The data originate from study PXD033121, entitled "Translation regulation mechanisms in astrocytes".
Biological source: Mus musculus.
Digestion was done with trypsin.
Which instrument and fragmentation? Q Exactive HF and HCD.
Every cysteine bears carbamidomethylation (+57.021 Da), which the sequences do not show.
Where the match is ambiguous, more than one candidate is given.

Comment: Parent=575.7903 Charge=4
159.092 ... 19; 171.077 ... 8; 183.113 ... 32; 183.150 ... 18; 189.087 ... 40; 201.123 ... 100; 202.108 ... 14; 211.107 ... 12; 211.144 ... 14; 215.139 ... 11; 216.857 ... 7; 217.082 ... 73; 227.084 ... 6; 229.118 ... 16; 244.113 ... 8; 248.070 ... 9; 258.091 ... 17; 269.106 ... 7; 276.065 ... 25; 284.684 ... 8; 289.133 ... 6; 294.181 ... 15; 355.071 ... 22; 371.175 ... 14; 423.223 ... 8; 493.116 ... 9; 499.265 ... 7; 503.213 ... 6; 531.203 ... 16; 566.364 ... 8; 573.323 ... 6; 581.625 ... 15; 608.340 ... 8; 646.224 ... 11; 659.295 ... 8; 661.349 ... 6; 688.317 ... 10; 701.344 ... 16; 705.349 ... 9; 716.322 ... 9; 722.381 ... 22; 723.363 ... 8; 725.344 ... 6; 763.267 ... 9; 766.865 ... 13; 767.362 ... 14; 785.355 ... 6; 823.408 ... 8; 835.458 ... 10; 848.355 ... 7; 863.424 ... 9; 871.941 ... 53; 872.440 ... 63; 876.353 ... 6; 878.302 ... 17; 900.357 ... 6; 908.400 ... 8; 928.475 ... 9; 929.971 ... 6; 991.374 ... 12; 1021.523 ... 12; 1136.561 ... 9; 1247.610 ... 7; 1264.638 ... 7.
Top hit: (ac)-SVSELPIMHQDWLNGKEFK
Reliability: 65%
Next best: none in contention
Observed mass: 2299.132 Da
Fragment ions: 201.123 (a2+) | 872.440 (y14++ 13C) | 871.941 (y14++) | 722.381 (y6+) | 159.092 (imm. W) | 701.344 (y11++) | 229.118 (b2+) | 294.181 (y2+) | 581.625 (y14+++) | 767.362 (y12++ 13C) | 766.865 (y12++) | 211.107 (b2-H2O+) | 835.458 (y7+) | 928.475 (y15++) | 1136.561 (y9+) | 863.424 (y14-NH3++) | 705.349 (y6-NH3+) | 823.408 (y13++) | 423.223 (y3+) | 608.340 (y5+) | 1264.638 (y10+) | 1247.610 (y10-NH3+)